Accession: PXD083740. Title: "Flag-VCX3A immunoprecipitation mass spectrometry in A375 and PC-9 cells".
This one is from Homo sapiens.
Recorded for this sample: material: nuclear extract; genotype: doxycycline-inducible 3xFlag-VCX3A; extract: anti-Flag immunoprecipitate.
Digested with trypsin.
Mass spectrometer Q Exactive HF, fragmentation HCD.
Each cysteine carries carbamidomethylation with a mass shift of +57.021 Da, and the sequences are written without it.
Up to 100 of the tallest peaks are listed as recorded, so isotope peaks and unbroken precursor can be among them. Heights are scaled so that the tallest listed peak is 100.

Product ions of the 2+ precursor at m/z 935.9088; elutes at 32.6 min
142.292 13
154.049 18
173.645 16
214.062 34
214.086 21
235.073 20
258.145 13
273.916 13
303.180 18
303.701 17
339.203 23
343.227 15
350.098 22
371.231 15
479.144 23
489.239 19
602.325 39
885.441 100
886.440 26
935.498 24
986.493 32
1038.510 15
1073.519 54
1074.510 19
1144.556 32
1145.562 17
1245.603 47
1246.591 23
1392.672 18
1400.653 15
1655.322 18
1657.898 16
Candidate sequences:
1) SM[+15.9949]DEFTASTPADLGEAGR - 0.99
Modified residues: oxidation on M2
Chemical formula: C76H119N21O32S
Explained intensity: 59%
Backbone bonds with an ion: 11 of 17
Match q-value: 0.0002
Protein match: Wings apart-like protein homolog (WAPL, Q7Z5K2)
Protein positions: 380-397
Explained peaks: y3 +AGR (303.180), y5 +GE (489.239), y6 +L (602.325), y9 +PAD (885.441), y10 +T (986.493), y11 +S (1073.519), y12 +A (1144.556), y13 +T (1245.603), y14 +F (1392.672), b2 +SM[+15.9949] (235.073), b3 +D (350.098), b4 +E (479.144), y9 isotope (886.440), y12 isotope (1145.562)